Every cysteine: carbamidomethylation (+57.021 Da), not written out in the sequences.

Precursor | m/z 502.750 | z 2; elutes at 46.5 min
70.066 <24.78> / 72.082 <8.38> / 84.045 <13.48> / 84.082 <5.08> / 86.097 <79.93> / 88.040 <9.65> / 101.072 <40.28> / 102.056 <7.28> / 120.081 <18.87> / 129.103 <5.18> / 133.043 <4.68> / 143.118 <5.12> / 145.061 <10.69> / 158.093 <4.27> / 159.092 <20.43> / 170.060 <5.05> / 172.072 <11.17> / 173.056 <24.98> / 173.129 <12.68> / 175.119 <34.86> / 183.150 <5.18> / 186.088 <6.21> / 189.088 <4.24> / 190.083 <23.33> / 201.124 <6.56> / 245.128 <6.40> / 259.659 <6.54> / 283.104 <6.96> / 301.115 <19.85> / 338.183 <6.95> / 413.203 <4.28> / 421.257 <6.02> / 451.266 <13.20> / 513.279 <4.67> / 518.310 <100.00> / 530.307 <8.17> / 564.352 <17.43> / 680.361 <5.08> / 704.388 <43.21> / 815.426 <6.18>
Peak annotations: y1 (175.12) | y3 (421.26) | y4 (518.31) | y4(2+) (259.66) | y5 (704.39) | b2 (173.06) | b3 (301.12) | y1-17 (158.09) | y6-17 (815.43) | b3-18 (283.10) | a1 (88.04) | a2 (145.06) | int(GQ) (186.09) | int(PF) (245.13) | Imm-P (70.07) | Imm-V (72.08) | Imm-Q-17 (84.05) | Imm-Q (101.07) | Imm-F (120.08) | Imm-W (159.09)
Possible sequences:
* DGQWPFVR: confident
Modified residues: none; Formula: C47H65N13O12; Monoisotopic mass: 1003.4876 Da; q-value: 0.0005; From protein: Phytanoyl-CoA dioxygenase (FUG_LOCUS716, A0A4E9D573); Taxon: Gibberella zeae; Observed mass: 1003.485 Da; Order not shown by the fragments: D1-G2, F6-V7

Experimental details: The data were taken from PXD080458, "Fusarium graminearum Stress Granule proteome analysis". Sample organism: Fusarium graminearum. The sample: extract: stress granule-enriched fraction. The enzyme used for digestion was trypsin. Instrument | Q Exactive.